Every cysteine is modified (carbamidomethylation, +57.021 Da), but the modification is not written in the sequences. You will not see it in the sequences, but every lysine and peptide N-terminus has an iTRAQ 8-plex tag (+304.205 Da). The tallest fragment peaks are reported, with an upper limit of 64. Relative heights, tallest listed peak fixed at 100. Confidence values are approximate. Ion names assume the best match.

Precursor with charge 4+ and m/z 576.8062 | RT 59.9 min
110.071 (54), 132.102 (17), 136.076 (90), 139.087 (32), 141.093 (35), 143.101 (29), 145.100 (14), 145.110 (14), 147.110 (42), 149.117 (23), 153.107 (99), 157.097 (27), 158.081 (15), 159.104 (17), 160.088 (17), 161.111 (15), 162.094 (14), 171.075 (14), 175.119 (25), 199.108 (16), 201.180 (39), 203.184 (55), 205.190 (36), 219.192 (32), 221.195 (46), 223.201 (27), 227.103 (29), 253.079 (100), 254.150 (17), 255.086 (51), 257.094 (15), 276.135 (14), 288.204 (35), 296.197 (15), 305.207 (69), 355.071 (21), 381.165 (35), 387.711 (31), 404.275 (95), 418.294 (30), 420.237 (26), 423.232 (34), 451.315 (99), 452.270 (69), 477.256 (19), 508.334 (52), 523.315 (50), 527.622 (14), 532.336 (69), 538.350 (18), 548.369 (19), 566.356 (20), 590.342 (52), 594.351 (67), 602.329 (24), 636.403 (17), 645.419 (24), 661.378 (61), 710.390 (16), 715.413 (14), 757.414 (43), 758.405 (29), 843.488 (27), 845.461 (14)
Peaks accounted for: 110.071 (imm H), 288.204 (y2), 423.232 (b6++), 387.711 (b5++), 175.119 (y1), 602.329 (y5), 845.461 (b6), 715.413 (y6)
Call: GGHFAAFEEPELLAQDIR
Conf.: 90%
Calculated monoisotopic mass: 2303.1853 Da; Precursor error: +4.5 ppm; Share of listed intensity explained: 10%; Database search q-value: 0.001; Stretches of unproven order: G1-A5, F7-L12, A14-D16

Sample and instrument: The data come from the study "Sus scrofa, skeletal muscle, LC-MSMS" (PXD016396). The sample originates from Sus scrofa domesticus. Recorded for this sample: run type: fraction series; strain: Duroc x Landrace x Large White crossbred; material: longissimus dorsi skeletal muscle; multiplexed diets: control (1.31% lysine), lysine deficiency (0.83% lysine), lysine rescue, pooled reference; fraction: 12. The proteins had been digested by trypsin. Acquisition details: instrument Orbitrap Fusion, fragmentation HCD.